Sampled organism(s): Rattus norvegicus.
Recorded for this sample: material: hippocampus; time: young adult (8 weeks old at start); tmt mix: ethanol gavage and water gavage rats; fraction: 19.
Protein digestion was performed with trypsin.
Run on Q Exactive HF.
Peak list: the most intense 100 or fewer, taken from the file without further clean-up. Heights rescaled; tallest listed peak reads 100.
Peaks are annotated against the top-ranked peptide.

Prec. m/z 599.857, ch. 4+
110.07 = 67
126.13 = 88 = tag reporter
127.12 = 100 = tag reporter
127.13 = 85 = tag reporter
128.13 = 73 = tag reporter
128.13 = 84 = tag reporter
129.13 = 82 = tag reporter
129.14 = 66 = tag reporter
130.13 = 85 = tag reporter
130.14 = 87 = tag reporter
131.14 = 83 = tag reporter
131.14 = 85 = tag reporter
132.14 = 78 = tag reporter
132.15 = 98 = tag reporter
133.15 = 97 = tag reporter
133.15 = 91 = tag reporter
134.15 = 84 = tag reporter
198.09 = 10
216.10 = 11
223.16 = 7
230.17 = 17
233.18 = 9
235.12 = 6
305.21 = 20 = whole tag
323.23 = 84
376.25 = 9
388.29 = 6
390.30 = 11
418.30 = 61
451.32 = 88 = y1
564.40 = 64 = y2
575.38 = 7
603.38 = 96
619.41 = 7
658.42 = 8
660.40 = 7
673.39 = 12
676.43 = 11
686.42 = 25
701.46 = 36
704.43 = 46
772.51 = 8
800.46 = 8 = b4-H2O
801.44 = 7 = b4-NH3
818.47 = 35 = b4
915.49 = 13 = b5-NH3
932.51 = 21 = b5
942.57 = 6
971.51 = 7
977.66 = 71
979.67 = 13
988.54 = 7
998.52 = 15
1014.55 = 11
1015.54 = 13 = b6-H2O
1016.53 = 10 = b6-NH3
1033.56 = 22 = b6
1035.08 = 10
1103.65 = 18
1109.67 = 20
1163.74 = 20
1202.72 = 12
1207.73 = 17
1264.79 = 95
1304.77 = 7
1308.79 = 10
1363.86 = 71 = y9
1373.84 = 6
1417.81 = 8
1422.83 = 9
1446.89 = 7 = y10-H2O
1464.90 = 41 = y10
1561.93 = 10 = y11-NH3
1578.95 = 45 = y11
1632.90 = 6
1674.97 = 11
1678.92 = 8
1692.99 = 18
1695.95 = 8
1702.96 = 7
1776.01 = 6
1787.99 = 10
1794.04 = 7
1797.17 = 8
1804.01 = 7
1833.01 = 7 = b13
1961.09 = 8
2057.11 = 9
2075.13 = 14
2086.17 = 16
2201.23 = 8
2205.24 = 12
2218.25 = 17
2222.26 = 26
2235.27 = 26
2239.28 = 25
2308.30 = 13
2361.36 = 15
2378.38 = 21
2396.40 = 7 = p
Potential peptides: {"[TMTpro]-REVENTSMILELIIK[TMTpro]": "70%"}
Neutral mass: 2395.399 Da